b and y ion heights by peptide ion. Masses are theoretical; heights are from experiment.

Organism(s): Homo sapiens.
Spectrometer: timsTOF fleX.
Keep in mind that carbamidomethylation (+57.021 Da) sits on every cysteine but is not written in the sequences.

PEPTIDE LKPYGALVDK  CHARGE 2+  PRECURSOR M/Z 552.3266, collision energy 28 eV
242.186(201) b2
361.208(295) y3
474.292(110) y4
545.329(79) y5
602.351(401) y6
765.414(358) y7
842.513(98) b8
862.467(999) y8
990.562(87) y9

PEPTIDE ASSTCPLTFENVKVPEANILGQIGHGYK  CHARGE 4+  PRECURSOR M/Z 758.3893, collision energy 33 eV
347.156(608) b4
367.198(402) y3
430.225(815) y8++
486.767(771) y9++
504.257(608) y4
507.187(423) b5
543.309(565) y10++
561.278(478) y5
604.240(456) b6
635.849(695) y12++
674.362(326) y6
748.896(510) y14++
798.431(500) y15++
802.421(836) y7
818.371(521) b8
859.442(749) y8
862.478(999) y16++
880.930(652) b16++
916.448(652) b17++
965.440(695) b9
969.034(586) y18++
972.526(315) y9
973.470(912) b18++
1030.012(608) b19++
1085.610(109) y10
1107.089(489) y20++
1157.613(489) y21++
1199.653(206) y11
1262.682(510) y23++
1342.697(478) y24++
1399.733(434) y13

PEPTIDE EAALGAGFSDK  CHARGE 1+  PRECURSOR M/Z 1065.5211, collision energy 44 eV
442.230(484) b5
496.240(923) y4
553.262(848) y5
570.288(893) b7
624.299(136) y6
681.320(939) y7
794.404(424) y8
865.441(787) y9
919.416(999) b10

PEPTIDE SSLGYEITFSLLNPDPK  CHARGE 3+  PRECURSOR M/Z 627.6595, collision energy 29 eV
345.177(851) b4
456.245(621) y4
570.288(770) y5
683.372(999) y6
851.415(594) b8

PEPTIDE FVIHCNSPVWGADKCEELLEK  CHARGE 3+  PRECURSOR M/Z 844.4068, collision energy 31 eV
478.226(999) b8++
582.284(91) y9++
646.314(696) y11++
858.393(454) b7
920.439(484) y7
1017.967(363) y17++
1071.990(383) b18++
1086.496(434) y18++
1143.038(444) y19++
1193.054(535) b20++

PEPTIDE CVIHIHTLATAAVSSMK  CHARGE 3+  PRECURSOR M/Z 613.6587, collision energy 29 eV
510.249(239) b4
523.284(999) b9++
622.323(677) y6
665.363(500) y13++
693.360(416) y7
733.893(593) y14++
790.435(624) y15++
794.408(718) y8
865.445(489) y9
978.529(520) y10
1079.577(468) y11
1288.683(281) b12

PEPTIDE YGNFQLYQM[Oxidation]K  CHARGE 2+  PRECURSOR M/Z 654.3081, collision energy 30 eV
294.148(214) y2
422.207(828) y3
482.203(314) b4
585.270(785) y4
610.262(314) b5
698.354(999) y5
723.346(500) b6
826.413(999) y6
886.409(528) b7
973.481(500) y7
1087.524(342) y8
1144.546(542) y9

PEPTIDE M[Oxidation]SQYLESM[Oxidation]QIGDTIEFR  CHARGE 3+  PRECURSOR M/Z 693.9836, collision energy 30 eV
235.075(226) b2
322.187(119) y2
363.133(333) b3
451.230(243) y3
526.197(339) b4
564.314(260) y4
613.298(367) y10++
639.281(344) b5
656.814(401) y11++
665.362(406) y5
768.323(248) b6
780.389(378) y6
837.410(999) y7
855.355(339) b7
950.494(909) y8
1002.391(333) b8
1078.553(390) y9
1130.449(553) b9
1225.588(124) y10
1243.533(130) b10

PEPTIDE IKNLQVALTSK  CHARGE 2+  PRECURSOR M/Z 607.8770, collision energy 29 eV
335.193(266) y3
469.313(583) b4
519.314(458) y5
597.372(441) b5
618.382(325) y6
696.440(391) b6
746.441(549) y7
859.525(191) y8
880.561(999) b8
973.568(966) y9
1068.641(316) b10

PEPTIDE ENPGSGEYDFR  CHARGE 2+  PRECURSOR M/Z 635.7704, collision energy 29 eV
485.199(899) b5
600.278(833) y4
786.342(999) y6
834.326(666) b8
873.374(583) y7
930.395(466) y8
1027.448(766) y9

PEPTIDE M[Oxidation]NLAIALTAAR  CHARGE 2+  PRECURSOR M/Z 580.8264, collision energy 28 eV
375.170(371) b3
418.241(437) y4
446.207(365) b4
531.325(293) y5
559.291(60) b5
602.362(389) y6
630.328(287) b6
715.446(999) y7
786.483(640) y8
899.567(407) y9
1013.610(263) y10

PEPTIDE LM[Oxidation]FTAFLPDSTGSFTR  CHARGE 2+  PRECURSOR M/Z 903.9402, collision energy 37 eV
408.195(117) b3
423.235(352) y3
509.243(424) b4
567.289(391) y5
580.280(201) b5
668.336(402) y6
727.348(514) b6
755.368(140) y7
840.432(385) b7
937.485(184) b8
967.448(999) y9
1052.512(56) b9
1080.532(140) y10
1227.600(134) y11
1298.638(268) y12
1399.685(424) y13
1546.754(251) y14

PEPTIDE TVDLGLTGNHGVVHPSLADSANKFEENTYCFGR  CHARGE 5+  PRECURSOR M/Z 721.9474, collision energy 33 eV
316.150(726) b3
539.240(404) y4
849.452(383) b17++
917.393(111) y7
986.000(333) b20++
1046.436(444) y8
1103.497(212) y19++
1299.606(999) y23++
1322.547(686) y10

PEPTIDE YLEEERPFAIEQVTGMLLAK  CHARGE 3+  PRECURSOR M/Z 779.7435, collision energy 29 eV
406.197(219) b3
416.752(479) y8++
444.318(290) y4
480.781(597) y9++
545.302(337) y10++
568.275(485) b9++
601.844(331) y11++
624.817(443) b10++
632.380(301) y6
689.338(319) b11++
710.897(473) y13++
733.428(337) y7
753.367(408) b12++
802.901(313) b13++
820.384(213) b6
832.496(313) y8
853.425(703) b14++
901.995(402) y16++
947.456(414) b16++
960.555(136) y9
966.517(396) y17++
1003.998(260) b17++
1031.038(999) y18++
1060.540(207) b18++
1064.505(160) b8
1087.580(408) y19++
1089.597(201) y10
1135.542(301) b9
1202.681(319) y11
1248.626(319) b10
1377.668(189) b11
1505.727(112) b12